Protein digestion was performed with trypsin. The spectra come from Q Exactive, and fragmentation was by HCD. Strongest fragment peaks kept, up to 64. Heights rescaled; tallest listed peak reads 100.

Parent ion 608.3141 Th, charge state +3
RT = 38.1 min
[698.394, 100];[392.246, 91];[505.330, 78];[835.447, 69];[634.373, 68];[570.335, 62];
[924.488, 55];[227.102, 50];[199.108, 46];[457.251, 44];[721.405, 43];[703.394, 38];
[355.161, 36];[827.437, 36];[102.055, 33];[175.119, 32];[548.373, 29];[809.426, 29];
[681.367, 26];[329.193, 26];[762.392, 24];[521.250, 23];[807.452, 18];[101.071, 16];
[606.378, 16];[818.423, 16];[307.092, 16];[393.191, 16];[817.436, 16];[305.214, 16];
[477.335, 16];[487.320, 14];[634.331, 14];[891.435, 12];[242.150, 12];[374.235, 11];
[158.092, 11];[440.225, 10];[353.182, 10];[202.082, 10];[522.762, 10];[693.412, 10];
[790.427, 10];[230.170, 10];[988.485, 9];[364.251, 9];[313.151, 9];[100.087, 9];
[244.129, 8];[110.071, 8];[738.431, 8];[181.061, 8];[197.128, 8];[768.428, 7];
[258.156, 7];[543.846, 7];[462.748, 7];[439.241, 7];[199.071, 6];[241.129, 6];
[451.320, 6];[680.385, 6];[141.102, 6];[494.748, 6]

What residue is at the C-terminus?
That is arginine (R).

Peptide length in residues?
Length: 13 residues.

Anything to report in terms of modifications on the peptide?
Yes, as follows: a TMTpro tag on the N-terminus and oxidation on M12.

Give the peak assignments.
698.39 is y6-CH4SO, 392.25 is b1, 505.33 is b2, 835.45 is b5, 634.37 is b3, 570.34 is y5-CH4SO, 924.49 is y8-CH4SO, 227.10 is int. PE, 199.11 is int. PE-CO, 457.25 is y4-CH4SO, 721.41 is b4, 703.39 is b4-H2O, 355.16 is int. PEQ, 827.44 is y7-CH4SO, 102.06 is imm(E), 175.12 is y1, 329.19 is y3-CH4SO, 762.39 is y6, 521.25 is y4, 807.45 is a5, 101.07 is imm(Q), 606.38 is a3, 818.42 is b5-NH3, 393.19 is y3, 817.44 is b5-H2O, 305.21 is cleaved tag, 477.34 is a2, 487.32 is b2-H2O, 634.33 is y5, 891.44 is y7, 242.15 is int. QL, 158.09 is y1-NH3, 202.08 is int. SN, 693.41 is a4, 988.49 is y8, 364.25 is a1, 258.16 is y2-CH4SO, 462.75 is y8-CH4SO 2+, 494.75 is y8 2+

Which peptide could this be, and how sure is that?
[+304.2071]-SLESNPEQLQAM[+15.9949]R (99%)